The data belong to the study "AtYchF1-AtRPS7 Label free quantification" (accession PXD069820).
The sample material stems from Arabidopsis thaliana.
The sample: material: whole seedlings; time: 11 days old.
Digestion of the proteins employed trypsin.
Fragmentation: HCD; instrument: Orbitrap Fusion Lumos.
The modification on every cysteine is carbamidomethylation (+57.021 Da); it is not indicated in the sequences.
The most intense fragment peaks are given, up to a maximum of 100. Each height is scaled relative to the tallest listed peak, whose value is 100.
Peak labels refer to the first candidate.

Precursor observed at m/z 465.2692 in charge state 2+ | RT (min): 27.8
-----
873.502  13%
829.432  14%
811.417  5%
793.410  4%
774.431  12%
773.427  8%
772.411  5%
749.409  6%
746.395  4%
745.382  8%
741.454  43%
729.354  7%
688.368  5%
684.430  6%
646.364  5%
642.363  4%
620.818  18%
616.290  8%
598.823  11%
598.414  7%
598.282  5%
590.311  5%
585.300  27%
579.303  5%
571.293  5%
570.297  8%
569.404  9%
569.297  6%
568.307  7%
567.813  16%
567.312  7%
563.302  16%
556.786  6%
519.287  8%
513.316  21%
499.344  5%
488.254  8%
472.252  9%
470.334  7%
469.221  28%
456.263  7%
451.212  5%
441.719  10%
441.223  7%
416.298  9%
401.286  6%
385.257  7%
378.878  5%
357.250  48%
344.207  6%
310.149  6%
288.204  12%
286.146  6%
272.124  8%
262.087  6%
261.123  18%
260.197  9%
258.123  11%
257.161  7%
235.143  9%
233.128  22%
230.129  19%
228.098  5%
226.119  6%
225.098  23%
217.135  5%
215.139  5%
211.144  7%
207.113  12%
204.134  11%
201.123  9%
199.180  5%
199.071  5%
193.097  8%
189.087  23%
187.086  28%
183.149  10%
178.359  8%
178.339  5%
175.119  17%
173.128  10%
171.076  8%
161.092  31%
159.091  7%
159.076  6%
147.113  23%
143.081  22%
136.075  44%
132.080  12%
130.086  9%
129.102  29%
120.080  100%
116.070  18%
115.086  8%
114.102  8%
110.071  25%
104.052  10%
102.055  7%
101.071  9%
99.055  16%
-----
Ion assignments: 147.113 [y1 +K]; 260.197 [y2 +I]; 357.250 [y3 +P]; 470.334 [y4 +L]; 569.404 [y5 +V]; 684.430 [y6 +D]; 741.454 [y7 +G]; 189.087 [b2 +ST]; 129.102 [y1-H2O]; 130.086 [y1-NH3]; 171.076 [b2-H2O]; 228.098 [b3-H2O]; 161.092 [a2]; 456.263 [prec-H2O++]
What it could be: {"STGDVLPIK": 0.99}
Modified residues: none
Calculated mass: 928.5229 Da
Precursor error: +1.0 ppm
Cleavages seen: 7 of 8
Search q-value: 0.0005